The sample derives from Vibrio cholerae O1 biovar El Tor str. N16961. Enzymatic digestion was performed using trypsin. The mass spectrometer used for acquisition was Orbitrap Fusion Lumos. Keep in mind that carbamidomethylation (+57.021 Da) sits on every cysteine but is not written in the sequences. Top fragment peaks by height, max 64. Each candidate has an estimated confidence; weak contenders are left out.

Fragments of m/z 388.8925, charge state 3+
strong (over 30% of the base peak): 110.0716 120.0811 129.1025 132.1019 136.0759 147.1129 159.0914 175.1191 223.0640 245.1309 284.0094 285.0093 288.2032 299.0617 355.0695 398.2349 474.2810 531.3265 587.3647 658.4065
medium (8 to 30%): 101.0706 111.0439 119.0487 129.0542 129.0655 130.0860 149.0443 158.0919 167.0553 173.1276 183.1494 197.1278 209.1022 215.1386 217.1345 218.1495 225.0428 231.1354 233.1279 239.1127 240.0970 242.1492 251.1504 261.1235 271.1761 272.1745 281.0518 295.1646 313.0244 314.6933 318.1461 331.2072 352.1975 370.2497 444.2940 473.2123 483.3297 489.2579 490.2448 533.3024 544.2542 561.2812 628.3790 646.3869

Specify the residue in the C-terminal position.
R = arginine.

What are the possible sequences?
QQLHALWLR, probability 0.99

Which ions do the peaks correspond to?
a1	101.0706
immonium H	110.0716
y1-NH3	158.0919
immonium W	159.0914
y1	175.1191
b2-H2O	239.1127
b2-NH3	240.0970
b4-H2O^2	245.1309
y2-NH3	271.1761
y2	288.2032
b3-H2O	352.1975
y6^2	398.2349
y3	474.2810
b4-H2O	489.2579
b4-NH3	490.2448
b5-NH3	561.2812
y4	587.3647
y5	658.4065

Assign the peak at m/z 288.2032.
For m/z 288.2032, the assignment is y2: the last 2 residues (LR), charge 1+.